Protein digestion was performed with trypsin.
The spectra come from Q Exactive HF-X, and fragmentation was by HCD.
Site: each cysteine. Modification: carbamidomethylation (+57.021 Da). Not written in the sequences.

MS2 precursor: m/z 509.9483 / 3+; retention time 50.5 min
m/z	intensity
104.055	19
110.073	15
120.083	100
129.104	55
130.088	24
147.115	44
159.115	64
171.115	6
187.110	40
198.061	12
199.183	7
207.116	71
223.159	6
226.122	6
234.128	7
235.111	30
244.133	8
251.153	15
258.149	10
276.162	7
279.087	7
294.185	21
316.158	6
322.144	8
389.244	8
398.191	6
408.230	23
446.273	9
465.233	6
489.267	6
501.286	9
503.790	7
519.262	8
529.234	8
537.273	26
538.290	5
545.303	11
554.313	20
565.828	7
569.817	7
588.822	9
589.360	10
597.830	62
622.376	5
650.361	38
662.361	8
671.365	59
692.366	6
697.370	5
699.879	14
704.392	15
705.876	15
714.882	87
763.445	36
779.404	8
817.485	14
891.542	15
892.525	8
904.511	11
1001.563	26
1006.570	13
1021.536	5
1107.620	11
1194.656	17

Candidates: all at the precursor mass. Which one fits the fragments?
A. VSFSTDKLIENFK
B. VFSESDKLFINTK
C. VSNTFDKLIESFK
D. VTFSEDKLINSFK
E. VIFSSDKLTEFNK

Result: A, VSFSTDKLIENFK. Counting the matched b and y ions gives 17 for A, 4 for B, 5 for C, 3 for D and 4 for E.

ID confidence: confident, 99%
Labelled peaks: 120.083 = imm. F; 129.104 = y1-H2O; 130.088 = y1-NH3; 147.115 = y1; 159.115 = a2; 187.110 = b2; 207.116 = SF-CO internal; 235.111 = SF internal; 244.133 = DK internal; 294.185 = y2; 322.144 = SFS internal; 408.230 = y3; 446.273 = y7++; 503.790 = y8++; 519.262 = y4-H2O; 537.273 = y4; 545.303 = y9-H2O++; 554.313 = y9++; 588.822 = y10-H2O++; 597.830 = y10++; 650.361 = y5; 662.361 = y11-H2O++; 671.365 = y11++; 705.876 = y12-H2O++; 714.882 = y12++; 763.445 = y6; 891.542 = y7; 1006.570 = y8; 1107.620 = y9; 1194.656 = y10
Looks chimeric with: M[Oxidation]MLHPSIDSLLEK, 3+, precursor 510.60. Ions: 279.087 = b2; 389.244 = y3; 529.234 = b4; 589.360 = y5; 704.392 = y6; 904.511 = y8; 1001.563 = y9